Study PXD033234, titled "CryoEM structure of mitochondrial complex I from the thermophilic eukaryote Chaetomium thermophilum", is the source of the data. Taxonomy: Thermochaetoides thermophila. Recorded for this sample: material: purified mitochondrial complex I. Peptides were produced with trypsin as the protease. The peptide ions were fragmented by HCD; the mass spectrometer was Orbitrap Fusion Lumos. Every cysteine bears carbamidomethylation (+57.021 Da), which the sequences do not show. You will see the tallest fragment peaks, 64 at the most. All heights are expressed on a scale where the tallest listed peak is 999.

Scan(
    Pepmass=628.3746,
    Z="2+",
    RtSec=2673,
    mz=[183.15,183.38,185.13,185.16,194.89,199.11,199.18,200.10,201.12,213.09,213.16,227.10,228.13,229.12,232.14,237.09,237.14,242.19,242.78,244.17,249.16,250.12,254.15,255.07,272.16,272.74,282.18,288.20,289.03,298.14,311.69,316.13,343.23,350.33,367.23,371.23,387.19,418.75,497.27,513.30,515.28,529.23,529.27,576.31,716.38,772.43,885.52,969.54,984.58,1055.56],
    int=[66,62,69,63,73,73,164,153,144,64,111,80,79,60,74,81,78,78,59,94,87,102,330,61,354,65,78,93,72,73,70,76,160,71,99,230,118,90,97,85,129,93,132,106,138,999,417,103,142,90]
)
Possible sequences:
* ASLVLPVGAGFPK 90%
Formula: C60H98N14O15 | Theoretical neutral mass: 1254.7336 Da | Intensity explained: 53% | Protein match: Peptidase M20 dimerisation domain-containing protein (CTHT_0031810, G0S4V5) | Residues: 5-17 | Species: Chaetomium thermophilum | Measured neutral mass: 1254.735 Da | Order not shown by the fragments: A1-L3, P6-V7, G8-F11, P12-K13
Ion assignments: y2 = 244.17, y6 = 576.31, y8 = 772.43, y9 = 885.52, y10 = 984.58, b3 = 272.16, b4 = 371.23, b3-H2O = 254.15, a4 = 343.23, internal LV-CO = 185.16, internal SL = 201.12, internal LV = 213.16, internal VGA = 228.13, internal LPVG = 367.23, internal PVGAGF = 529.27